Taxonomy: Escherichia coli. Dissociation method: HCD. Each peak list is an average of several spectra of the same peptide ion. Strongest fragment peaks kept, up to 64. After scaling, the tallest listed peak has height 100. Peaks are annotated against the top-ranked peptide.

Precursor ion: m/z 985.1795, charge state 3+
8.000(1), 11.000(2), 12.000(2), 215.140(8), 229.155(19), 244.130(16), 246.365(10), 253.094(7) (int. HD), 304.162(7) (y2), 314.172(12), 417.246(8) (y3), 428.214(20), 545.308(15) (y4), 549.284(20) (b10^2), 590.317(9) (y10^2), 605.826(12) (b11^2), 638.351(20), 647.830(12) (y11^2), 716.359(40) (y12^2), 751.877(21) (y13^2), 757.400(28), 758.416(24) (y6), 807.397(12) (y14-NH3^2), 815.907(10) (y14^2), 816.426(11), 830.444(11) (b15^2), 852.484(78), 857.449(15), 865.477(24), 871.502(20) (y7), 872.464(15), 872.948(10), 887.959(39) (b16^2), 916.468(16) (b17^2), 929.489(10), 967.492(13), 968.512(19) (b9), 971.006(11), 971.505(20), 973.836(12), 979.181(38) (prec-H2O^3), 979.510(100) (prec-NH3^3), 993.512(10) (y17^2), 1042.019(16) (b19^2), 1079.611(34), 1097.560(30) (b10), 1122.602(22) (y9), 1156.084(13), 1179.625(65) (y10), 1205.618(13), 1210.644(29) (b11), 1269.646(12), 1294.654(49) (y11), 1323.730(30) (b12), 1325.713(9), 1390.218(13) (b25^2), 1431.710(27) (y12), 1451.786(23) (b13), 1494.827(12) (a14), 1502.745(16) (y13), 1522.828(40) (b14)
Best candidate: LAAEQGRLEEIIQAHDGHNLNVQLER, 0.99
Calculated monoisotopic mass: 2952.5166 Da | Intensity explained: 65% | Residues the ladder does not order: L1-E9, H18-N19, N21-V22